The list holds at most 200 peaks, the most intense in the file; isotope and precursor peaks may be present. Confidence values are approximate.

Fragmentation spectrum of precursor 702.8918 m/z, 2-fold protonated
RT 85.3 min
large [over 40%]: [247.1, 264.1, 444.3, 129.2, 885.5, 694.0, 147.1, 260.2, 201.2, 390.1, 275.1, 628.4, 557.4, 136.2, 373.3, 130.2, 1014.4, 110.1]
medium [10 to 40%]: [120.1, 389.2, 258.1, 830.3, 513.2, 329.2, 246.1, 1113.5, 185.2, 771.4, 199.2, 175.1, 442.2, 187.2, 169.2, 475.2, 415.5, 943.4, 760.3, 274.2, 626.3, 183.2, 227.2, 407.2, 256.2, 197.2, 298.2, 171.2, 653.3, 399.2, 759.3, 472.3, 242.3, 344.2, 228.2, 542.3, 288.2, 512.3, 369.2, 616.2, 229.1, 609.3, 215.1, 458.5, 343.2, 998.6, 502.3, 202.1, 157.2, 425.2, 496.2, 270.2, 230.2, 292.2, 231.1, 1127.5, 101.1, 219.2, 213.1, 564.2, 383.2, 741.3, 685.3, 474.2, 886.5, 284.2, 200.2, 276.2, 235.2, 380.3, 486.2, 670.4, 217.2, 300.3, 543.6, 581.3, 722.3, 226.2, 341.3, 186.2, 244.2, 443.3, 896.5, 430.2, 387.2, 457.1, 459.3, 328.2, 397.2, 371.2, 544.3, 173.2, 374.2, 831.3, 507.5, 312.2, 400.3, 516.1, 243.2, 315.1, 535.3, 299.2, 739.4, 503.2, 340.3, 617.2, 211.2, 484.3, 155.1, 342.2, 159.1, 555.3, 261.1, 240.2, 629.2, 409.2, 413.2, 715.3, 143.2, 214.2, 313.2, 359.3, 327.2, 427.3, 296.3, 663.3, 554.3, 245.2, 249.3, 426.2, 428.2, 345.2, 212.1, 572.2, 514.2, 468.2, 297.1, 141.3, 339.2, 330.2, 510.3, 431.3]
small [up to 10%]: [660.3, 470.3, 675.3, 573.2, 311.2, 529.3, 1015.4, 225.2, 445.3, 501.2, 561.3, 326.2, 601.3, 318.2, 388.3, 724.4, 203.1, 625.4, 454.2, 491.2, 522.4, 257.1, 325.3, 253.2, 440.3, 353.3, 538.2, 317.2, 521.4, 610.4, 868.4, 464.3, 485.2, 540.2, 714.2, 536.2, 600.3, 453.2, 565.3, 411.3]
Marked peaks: 136.2 Y immonium; 147.1 y1; 260.2 y2; 264.1 a2; 275.1 b2-NH3; 292.2 b2; 373.3 y3; 374.2 y3 iso1; 389.2 b3-H2O; 390.1 b3-NH3; 407.2 b3; 444.3 y4; 445.3 y4 iso1; 557.4 y5; 616.2 b5-H2O; 628.4 y6; 629.2 y6 iso1; 694.0 precursor-H2O 2+; 759.3 b6-H2O; 760.3 b6-NH3; 771.4 y7; 830.3 b7-H2O; 885.5 y8; 886.5 y8 iso1; 943.4 b8-H2O; 998.6 y9; 1113.5 y10
Likeliest peptide: QYDINE(me)AIALLK, strong
Modified residues: methylation on E6; Elemental formula: C64H105N15O20; Theoretical neutral mass: 1403.7660 Da; Precursor error: +2.1 ppm; Observed mass: 1403.769 Da; Order not fixed by the main ion series: Q1-Y2

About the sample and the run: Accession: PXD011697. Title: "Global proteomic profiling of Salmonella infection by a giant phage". organism=Salmonella phage SPN3US. The sample: material: cells; medium: M9CA medium with glucose. Cleavage enzyme: trypsin. Source instrument: Orbitrap Fusion Lumos. Fragment masses are of low resolution, good to about 0.5 m/z.